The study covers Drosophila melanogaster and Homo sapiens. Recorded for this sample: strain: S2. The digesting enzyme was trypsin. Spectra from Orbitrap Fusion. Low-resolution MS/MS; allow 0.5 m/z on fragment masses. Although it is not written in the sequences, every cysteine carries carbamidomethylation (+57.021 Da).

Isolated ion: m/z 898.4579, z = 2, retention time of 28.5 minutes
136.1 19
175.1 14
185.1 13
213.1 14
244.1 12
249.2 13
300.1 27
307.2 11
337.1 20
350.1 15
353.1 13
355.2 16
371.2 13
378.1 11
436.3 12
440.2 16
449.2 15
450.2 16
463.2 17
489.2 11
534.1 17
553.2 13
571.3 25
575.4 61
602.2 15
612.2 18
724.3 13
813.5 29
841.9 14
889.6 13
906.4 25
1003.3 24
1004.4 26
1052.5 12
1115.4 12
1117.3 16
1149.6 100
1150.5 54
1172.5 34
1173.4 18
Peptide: IGPSIGVGGFGEIYAACK
Estimated confidence: 0.99
Mods: only the fixed ones; Calculated mass: 1794.8975 Da; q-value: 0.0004; Taxon: Drosophila melanogaster; Measured neutral mass: 1794.901 Da; Order not shown by the fragments: P3-S4, I5-V7, G9-I13, C17-K18
Labelled peaks: y2 = 307.2, y3 = 378.1, y4 = 449.2, y5 = 612.2, y10 = 1115.4, y11 = 1172.5, y16 2+ = 813.5, y17 2+ = 841.9, b4 = 355.2, b4-H2O = 337.1, b5-H2O = 450.2, a5 = 440.2, precursor-H2O 2+ = 889.6, immonium Y = 136.1, y11 M+1 = 1173.4